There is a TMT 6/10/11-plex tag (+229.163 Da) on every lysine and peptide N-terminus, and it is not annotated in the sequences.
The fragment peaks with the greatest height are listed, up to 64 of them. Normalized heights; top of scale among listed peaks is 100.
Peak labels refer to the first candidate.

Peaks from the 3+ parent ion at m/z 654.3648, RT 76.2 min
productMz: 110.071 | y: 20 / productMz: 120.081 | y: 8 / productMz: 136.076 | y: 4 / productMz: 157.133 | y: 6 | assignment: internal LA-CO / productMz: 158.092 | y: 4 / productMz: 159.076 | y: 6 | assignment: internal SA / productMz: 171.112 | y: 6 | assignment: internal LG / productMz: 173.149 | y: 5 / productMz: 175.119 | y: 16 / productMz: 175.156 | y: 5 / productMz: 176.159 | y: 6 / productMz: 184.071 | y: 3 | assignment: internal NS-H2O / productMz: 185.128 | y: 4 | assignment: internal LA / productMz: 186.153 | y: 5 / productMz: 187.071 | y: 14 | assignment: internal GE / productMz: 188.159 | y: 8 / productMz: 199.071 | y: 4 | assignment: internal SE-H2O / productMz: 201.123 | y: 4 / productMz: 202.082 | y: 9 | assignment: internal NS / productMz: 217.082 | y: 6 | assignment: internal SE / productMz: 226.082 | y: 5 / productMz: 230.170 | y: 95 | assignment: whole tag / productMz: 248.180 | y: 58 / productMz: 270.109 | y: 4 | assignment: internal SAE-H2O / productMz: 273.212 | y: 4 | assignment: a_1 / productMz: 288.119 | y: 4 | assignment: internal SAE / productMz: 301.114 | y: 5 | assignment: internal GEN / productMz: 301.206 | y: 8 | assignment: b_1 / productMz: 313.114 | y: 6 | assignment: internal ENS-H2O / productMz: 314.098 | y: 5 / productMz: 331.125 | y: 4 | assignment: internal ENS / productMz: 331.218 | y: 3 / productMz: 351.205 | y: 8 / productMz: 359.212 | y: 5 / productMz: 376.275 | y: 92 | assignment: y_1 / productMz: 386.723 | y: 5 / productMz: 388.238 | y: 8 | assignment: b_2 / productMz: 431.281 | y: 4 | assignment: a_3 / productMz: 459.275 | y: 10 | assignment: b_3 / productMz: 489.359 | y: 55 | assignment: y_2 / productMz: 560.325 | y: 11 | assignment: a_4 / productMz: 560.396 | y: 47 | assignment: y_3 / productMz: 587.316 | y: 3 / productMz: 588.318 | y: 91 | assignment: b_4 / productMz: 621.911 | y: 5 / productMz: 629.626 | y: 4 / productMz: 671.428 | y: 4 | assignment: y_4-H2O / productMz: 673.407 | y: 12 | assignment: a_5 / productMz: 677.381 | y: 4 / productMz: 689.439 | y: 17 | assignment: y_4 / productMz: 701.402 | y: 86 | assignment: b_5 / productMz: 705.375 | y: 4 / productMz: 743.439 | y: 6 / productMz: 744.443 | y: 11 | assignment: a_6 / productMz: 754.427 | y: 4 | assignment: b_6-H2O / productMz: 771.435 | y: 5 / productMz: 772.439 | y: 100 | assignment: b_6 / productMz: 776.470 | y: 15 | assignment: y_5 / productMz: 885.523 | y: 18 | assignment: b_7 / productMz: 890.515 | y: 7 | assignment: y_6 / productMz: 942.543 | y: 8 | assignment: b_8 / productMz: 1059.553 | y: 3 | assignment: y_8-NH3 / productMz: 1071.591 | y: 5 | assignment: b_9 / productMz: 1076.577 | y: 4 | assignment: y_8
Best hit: ASAELALGENSEALK
Reliability: near certain, 99%
Elemental formula: C79[13C]8H147N19[15N]2O29
Monoisotopic mass: 1960.0883 Da
Precursor mass error: -8.0 ppm
Bonds covered: 14 of 14
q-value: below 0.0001
From protein: Aspartate aminotransferase, mitochondrial (GOT2, P08907)
Position in protein: 79-93
Residues the ladder does not order: none

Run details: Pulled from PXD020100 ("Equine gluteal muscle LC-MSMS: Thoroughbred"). The sample comes from Equus caballus. Sample conditions: strain: Thoroughbred; material: gluteus medius muscle; mixed groups: 5 RER-susceptible and 5 control horses in one TMT11 multiplex. The digesting enzyme was trypsin. The data come from Q Exactive HF.